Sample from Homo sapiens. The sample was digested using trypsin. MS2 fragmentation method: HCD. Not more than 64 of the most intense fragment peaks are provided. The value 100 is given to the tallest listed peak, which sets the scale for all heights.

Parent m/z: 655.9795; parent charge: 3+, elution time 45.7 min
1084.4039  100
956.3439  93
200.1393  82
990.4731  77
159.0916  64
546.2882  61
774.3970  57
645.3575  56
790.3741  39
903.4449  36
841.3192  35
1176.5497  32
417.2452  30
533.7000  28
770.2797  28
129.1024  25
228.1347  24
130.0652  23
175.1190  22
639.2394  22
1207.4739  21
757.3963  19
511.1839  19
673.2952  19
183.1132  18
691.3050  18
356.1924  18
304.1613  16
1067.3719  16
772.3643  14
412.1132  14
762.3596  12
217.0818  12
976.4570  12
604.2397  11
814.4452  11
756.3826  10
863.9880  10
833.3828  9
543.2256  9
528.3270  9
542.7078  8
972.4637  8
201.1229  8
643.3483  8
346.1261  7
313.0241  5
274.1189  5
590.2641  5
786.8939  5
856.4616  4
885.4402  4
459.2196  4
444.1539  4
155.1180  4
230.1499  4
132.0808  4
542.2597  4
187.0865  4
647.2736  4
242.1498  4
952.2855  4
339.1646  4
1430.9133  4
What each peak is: 159.0916 -> imm W, 175.1190 -> y1, 183.1132 -> int TV-H2O, 201.1229 -> int TV, 217.0818 -> int SE, 230.1499 -> b2, 274.1189 -> int WS, 304.1613 -> y2, 346.1261 -> int SEE, 417.2452 -> y3, 459.2196 -> b4, 546.2882 -> y4, 590.2641 -> b5, 645.3575 -> y5, 673.2952 -> b6-H2O, 691.3050 -> b6, 756.3826 -> y6-H2O, 772.3643 -> b7-H2O, 774.3970 -> y6, 790.3741 -> b7, 885.4402 -> y7-H2O, 903.4449 -> y7, 972.4637 -> y8-H2O, 976.4570 -> b8, 990.4731 -> y8, 1176.5497 -> y9
Top hit: TKNDMTVWSEEVEIER
Estimated probability: 99%
Mods: none | Precursor mass error: +0.9 ppm | Intensity explained: 47% | Protein match: Cobalamin trafficking protein CblD (MMADHC, Q9H3L0) | Location: 182-197 | Protein's organism: Homo sapiens | Residues the ladder does not order: T1-K2, N3-D4